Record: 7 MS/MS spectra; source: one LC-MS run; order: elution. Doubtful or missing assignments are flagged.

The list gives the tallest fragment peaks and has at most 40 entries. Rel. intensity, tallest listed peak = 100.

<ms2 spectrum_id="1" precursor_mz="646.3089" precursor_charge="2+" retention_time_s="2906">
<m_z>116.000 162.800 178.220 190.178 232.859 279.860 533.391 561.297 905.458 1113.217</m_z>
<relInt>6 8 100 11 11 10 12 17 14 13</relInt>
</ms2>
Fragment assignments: 561.297 y4, 905.458 y7 +MNV
Suggested sequence: EWAMNVGDK[GG]K
ID confidence: uncertain
Not ruled out: EWAMNVGDKK[GG] - outside chance
These differ only in where the modification sits.

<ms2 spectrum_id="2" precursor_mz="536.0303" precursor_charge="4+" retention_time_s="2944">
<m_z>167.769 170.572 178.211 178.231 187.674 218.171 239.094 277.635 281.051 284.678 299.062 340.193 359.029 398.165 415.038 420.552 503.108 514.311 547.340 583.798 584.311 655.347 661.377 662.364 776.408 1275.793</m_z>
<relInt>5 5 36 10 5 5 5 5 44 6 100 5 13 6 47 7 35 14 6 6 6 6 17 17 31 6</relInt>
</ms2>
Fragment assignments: 514.311 y3 +PK[GG]R, 661.377 y4 +F, 776.408 y5 +D
Suggested sequence: GKKPIEDPANDTVDFPK[GG]R
ID confidence: uncertain

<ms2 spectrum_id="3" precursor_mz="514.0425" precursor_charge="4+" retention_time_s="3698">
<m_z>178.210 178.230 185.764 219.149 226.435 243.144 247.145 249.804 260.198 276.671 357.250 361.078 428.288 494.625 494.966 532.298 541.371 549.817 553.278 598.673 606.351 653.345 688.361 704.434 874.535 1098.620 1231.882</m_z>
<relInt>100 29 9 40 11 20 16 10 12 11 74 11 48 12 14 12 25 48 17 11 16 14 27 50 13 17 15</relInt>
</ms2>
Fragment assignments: 260.198 y2 +LK, 357.250 y3 +P, 428.288 y4 +A, 541.371 y5 +I, 704.434 y6 +Y, 874.535 y8 +AV, 247.145 b2 +VF, 219.149 a2, 243.144 internal NK, 553.278 internal FNKY
Suggested sequence: VFNKYPTSK[GG]AVYIAPLK
ID confidence: uncertain
Not ruled out: VFNK[GG]YPTSKAVYIAPLK - outside chance
These differ only in where the modification sits.
Protein's organism: Homo sapiens

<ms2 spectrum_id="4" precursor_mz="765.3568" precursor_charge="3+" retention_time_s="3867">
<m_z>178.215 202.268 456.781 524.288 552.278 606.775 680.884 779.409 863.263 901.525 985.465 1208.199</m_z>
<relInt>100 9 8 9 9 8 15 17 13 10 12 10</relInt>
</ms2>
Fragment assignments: 552.278 y6, 779.409 y9 +GAV, 863.263 b8
Suggested sequence: C[Carbamidomethyl]GDC[Carbamidomethyl]PSADPTVK[GG]LGAVGGSGFK
ID confidence: uncertain

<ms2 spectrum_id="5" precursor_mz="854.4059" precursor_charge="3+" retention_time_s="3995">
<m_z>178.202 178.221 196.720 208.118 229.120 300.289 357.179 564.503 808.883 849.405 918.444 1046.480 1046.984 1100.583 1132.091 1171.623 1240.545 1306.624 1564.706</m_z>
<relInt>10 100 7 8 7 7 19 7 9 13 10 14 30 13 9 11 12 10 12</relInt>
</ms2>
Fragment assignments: 849.405 y7, 1306.624 y10 +SQK[GG], 1564.706 y12 +EE, 1046.480 y18(2+), 229.120 b2 +VE, 357.179 b3 +Q, 1046.984 y18(2+) M+1
Suggested sequence: VEQLGAEGNVEESQK[GG]VMDEVEK
ID confidence: probable
PTMs: a diglycine remnant of ubiquitin on K15; Monoisotopic mass: 2560.1963 Da; Protein's organism: Homo sapiens; Residues the ladder does not order: V1-E2, G5-V10, S13-K15, V16-K22

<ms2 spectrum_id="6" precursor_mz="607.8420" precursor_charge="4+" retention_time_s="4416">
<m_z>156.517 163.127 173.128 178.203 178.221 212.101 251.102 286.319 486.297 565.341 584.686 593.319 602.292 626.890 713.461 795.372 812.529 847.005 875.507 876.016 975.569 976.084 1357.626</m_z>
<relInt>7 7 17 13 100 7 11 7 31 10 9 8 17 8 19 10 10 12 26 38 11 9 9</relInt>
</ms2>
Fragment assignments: 486.297 y4, 713.461 y6 +VK, 812.529 y7 +V, 847.005 y14(2+), 875.507 y15(2+) +G, 975.569 y17(2+) +SI, 173.128 a2, 876.016 y15(2+) M+1
Suggested sequence: LSDYSIGPNSK[GG]LNLVVKPLEK
ID confidence: probable
PTMs: a diglycine remnant of ubiquitin on K11; Monoisotopic mass: 2427.3373 Da; Protein's organism: Homo sapiens; Residues the ladder does not order: L1-Y4, S5-I6, P8-L14, V16-K17, P18-K21

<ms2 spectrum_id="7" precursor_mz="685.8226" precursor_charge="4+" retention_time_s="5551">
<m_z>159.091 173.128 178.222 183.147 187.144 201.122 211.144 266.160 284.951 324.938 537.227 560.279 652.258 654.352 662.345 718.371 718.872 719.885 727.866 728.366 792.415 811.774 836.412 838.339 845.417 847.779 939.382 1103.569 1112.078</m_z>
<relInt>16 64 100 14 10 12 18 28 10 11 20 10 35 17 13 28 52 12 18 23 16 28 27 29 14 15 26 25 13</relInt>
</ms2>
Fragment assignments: 537.227 y4, 652.258 y5 +D, 838.339 y6 +W, 939.382 y7 +T, 266.160 b2 +HK, 662.345 b11(2+), 727.866 b12(2+) +M, 836.412 b14-NH3(2+), 159.091 imm. W, 728.366 b12(2+) M+1
Suggested sequence: HKPFVSHFM[Oxidation]PVMFSLTWDMAC[Carbamidomethyl]R
ID confidence: uncertain
Not ruled out: HKPFVSHFMPVM[Oxidation]FSLTWDMAC[Carbamidomethyl]R - outside chance
These differ only in where the modification sits.
Protein's organism: Homo sapiens

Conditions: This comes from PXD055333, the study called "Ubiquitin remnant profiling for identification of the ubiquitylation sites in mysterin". Sampled organism(s): Homo sapiens. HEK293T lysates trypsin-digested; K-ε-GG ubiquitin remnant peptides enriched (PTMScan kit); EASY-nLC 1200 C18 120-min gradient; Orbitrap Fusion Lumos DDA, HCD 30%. Sample details: strain: HEK293T; material: cells; extract: K-ε-GG ubiquitin remnant peptide enrichment. Cleaved with trypsin. Acquisition details: instrument Orbitrap Fusion Lumos, fragmentation HCD.